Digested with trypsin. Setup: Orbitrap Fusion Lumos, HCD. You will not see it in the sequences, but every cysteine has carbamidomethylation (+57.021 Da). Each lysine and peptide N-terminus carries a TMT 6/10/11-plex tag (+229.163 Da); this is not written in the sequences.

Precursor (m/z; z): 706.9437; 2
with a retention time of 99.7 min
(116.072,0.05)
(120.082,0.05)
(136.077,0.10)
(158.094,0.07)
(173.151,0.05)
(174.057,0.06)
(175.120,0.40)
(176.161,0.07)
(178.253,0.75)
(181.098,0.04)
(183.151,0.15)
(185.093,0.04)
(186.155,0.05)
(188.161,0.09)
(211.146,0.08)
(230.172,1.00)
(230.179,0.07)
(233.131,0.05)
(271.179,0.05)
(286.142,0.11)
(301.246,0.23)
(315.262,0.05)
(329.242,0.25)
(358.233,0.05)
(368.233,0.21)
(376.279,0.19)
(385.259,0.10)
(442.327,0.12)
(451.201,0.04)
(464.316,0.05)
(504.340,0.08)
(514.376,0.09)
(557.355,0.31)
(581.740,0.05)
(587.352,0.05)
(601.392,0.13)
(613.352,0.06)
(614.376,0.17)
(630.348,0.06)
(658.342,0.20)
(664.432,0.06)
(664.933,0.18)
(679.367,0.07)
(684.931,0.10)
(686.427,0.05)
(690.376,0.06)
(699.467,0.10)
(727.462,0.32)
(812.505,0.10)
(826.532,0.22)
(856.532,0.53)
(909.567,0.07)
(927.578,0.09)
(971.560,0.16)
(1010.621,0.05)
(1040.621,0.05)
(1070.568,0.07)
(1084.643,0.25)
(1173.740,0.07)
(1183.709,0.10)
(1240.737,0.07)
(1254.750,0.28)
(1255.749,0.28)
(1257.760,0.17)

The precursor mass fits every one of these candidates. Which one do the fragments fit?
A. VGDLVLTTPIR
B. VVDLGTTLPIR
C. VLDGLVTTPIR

The answer is C.

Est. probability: 99%
Marked peaks: [(158.094, "y1-NH3"), (175.120, "y1"), (230.172, "cleaved tag"), (271.179, "y2-NH3"), (286.142, "int. LDG"), (301.246, "a1"), (329.242, "b1"), (368.233, "y3-NH3"), (385.259, "y3"), (442.327, "b2"), (557.355, "b3"), (587.352, "y5"), (614.376, "b4"), (686.427, "y6"), (699.467, "a5"), (727.462, "b5"), (826.532, "b6"), (856.532, "y8"), (909.567, "b7-H2O"), (927.578, "b7"), (971.560, "y9"), (1010.621, "b8-H2O"), (1084.643, "y10")]